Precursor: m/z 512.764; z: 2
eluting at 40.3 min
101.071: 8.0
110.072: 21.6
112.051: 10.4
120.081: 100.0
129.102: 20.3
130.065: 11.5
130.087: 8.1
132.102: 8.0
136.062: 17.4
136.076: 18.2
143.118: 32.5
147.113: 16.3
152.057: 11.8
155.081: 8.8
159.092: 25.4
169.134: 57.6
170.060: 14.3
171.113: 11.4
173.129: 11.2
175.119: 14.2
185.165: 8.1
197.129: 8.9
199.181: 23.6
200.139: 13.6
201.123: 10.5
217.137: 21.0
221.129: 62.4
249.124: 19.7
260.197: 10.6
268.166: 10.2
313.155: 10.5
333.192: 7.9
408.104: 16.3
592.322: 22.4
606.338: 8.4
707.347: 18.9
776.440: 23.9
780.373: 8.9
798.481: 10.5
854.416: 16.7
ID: GLFDFQAAR
Posterior probability: 80%
Other possibilities: another sequence or form - 20%
Measured neutral mass: 1023.513 Da
Assigned peaks: 101.071 [imm(Q)]; 120.081 [imm(F)]; 143.118 [a2]; 171.113 [b2]; 175.119 [y1]; 592.322 [y5]; 707.347 [y6]; 854.416 [y7]

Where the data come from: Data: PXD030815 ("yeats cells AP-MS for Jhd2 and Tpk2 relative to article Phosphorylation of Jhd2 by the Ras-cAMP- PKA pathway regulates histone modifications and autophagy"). The sample was sourced from Saccharomyces cerevisiae. Experimental condition: material: affinity-purified protein complexes from cell lysate; medium: YPD rich medium; time: grown to OD600 1.0; extract: anti-FLAG or IgG bead affinity purification, on-bead trypsin digest. Enzymatic digestion was performed using trypsin. Recorded with HCD fragmentation (instrument: Q Exactive HF).